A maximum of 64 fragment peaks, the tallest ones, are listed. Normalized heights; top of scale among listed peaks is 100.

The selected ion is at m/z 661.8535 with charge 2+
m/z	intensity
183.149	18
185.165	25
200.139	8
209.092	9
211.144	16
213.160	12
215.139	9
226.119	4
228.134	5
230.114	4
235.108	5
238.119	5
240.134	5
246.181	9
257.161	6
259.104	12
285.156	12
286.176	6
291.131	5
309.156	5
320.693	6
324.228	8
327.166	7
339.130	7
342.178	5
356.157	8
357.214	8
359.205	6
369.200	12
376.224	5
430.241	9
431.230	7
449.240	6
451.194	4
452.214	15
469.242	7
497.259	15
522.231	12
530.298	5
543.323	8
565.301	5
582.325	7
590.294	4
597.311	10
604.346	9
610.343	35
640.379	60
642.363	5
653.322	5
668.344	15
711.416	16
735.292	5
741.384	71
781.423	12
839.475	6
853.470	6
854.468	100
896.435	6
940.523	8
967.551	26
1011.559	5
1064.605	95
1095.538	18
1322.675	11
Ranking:
- SGNPLLMLQGHR [0.99]
Modified residues: none
Elemental formula: C56H95N19O16S
Monoisotopic mass: 1321.6925 Da
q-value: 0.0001
Organism: Saccharomyces cerevisiae
Residues whose order the peaks leave open: S1-N3, G10-R12
Peak labels: y_3 at 369.200, y_4 at 497.259, y_5 at 610.343, y_6 at 741.384, y_7 at 854.468, y_8 at 967.551, y_9 at 1064.605, b_3 at 259.104, b_4 at 356.157, b_5 at 469.242, b_6 at 582.325, b_4-NH3 at 339.130, b_5-NH3 at 452.214, b_6-NH3 at 565.301, internal-PL-CO at 183.149, internal-PL at 211.144, internal-PLL at 324.228

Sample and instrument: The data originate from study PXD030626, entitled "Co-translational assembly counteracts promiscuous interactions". Sample: Saccharomyces cerevisiae. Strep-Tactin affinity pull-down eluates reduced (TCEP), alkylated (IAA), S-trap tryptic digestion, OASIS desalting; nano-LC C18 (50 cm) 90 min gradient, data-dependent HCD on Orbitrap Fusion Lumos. Sample conditions: material: affinity pull-down eluate. Proteolytic enzyme: trypsin. The spectra were recorded on Orbitrap Fusion Lumos. The peak lists were processed by MaxQuant, which moves fragments of known charge to their 1+ m/z.